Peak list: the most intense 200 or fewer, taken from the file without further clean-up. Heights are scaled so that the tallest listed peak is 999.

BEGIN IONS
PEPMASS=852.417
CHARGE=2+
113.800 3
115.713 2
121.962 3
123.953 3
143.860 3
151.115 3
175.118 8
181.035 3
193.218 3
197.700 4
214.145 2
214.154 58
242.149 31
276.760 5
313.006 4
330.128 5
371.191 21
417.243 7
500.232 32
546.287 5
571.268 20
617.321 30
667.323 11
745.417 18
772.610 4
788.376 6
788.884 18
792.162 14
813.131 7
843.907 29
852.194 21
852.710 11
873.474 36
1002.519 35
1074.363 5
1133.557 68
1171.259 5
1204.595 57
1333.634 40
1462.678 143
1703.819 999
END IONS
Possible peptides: {"(+57.02)-ALEEAMEQKAELER": "leaning, 65%", "another sequence or form": "doubtful, 35%"}
Marked peaks: 175.118 [y1], 214.154 [a2], 242.149 [b2], 330.128 [int EEA], 371.191 [b3], 417.243 [y3], 500.232 [b4], 546.287 [y4], 571.268 [b5], 617.321 [y5], 667.323 [y11^2], 745.417 [y6], 843.907 [precursor-NH3^2], 873.474 [y7], 1002.519 [y8], 1133.557 [y9], 1204.595 [y10], 1333.634 [y11], 1462.678 [y12], 1703.819 [precursor]

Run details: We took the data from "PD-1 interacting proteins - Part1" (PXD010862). This one is from Mus musculus. Conditions of this sample: material: CD4+ effector T cells; extract: Strep-Tactin affinity purification of PD-1 complexes. Digestion enzyme: trypsin. Spectrometer: Orbitrap Fusion Lumos. Multiply charged fragments may be listed at their singly charged m/z, since the data were charge-deconvoluted.